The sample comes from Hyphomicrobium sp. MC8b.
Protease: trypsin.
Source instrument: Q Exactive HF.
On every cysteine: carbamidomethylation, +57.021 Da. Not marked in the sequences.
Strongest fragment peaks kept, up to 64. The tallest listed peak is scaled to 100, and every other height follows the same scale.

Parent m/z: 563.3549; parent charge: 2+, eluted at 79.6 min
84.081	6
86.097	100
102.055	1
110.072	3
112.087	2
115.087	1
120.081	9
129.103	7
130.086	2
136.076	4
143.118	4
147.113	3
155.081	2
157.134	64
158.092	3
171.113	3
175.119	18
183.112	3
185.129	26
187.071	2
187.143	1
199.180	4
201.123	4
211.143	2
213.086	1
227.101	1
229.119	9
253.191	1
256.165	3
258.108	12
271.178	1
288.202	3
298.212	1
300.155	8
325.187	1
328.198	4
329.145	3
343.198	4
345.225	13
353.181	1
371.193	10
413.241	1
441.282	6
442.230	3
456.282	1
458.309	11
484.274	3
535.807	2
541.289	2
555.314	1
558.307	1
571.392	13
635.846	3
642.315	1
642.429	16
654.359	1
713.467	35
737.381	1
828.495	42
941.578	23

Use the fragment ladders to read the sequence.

A neutral mass of 1124.695 Da follows from the precursor at m/z 563.3549 with charge 2+.

y ions, from the C-terminus, starting at water plus a proton (19.018):
y1 175.119: +156.101 = R
y2 288.202: +113.083 = L/I
y3 345.225: +57.023 = G
y4 458.309: +113.084 = L/I
y5 571.392: +113.083 = L/I
y6 642.429: +71.037 = A
y7 713.467: +71.038 = A
y8 828.495: +115.028 = D
y9 941.578: +113.083 = L/I
Difference between MH+ and the last y ion: 184.12 = perhaps A + L/I (order unknown)

We read the b series from the N-terminus, starting from a proton (1.007):
b2 185.129: +184.122 = perhaps A + L/I (order unknown)
b3 298.212: +113.083 = L/I
b4 413.241: +115.029 = D
b5 484.274: +71.033 = A
b6 555.314: +71.040 = A

Combined: [184.122 Da]LDAALLGLR. These steps give only the mass of each gap. Mass does not tell L from I, so L stands for either.

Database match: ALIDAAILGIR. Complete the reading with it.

AL accounts for the 184.122 gap (calc. 184.121).
The peptide's calculated mass is 1124.692 Da.

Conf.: 99%
Peak labels: imm L/I (86.10); imm R-NH3 (112.09); internal-LG-CO (143.12); a2 (157.13); y1-NH3 (158.09); internal-LG (171.11); y1 (175.12); b2 (185.13); internal-DA (187.07); internal-ID-CO (201.12); internal-ID (229.12); internal-AAI (256.17); internal-DAA (258.11); y2-NH3 (271.18); y2 (288.20); b3 (298.21); internal-IDA (300.16); y3-NH3 (328.20); y3 (345.23); internal-IDAA (371.19); b4 (413.24); y4-NH3 (441.28); a5 (456.28); y4 (458.31); b5 (484.27); b6 (555.31); y5 (571.39); y6 (642.43); y7 (713.47); y8 (828.50); y9 (941.58)